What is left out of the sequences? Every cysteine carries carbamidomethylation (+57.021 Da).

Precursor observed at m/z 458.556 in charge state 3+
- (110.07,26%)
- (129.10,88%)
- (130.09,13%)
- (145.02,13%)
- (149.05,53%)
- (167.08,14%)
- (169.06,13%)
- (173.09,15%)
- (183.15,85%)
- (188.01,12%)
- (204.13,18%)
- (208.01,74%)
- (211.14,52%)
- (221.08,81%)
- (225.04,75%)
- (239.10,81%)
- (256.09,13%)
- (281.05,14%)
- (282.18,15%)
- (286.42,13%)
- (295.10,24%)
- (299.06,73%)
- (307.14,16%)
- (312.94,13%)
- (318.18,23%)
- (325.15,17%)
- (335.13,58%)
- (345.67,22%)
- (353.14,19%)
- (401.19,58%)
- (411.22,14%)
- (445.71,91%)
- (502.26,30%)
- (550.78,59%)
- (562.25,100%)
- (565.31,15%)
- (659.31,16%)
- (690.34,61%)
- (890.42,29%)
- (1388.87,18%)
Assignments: 204.13 y2 +GK, 318.18 y3 +N, 562.25 y5 +DE, 690.34 y6 +K, 345.67 y6++, 890.42 y8 +AE, 445.71 y8++, 502.26 y9++ +L, 550.78 y10++ +P, 129.10 y1-H2O, 130.09 y1-NH3, 401.19 y7-H2O++, 169.06 b2-H2O, 256.09 b3-H2O, 353.14 b4-H2O, 282.18 internal PLA, 411.22 internal PLAE
Rank 1: EGSPLAEKDENGK
Est. probability: 0.99
From protein: Polyglutamylase complex subunit TTLL1 (TTLL1, O95922)
Observed mass: 1372.646 Da
Order not fixed by the main ion series: E1-S3, A6-E7, D9-E10, G12-K13

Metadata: Source organism: Homo sapiens. Protein cleavage by trypsin. How were the ions fragmented? By HCD.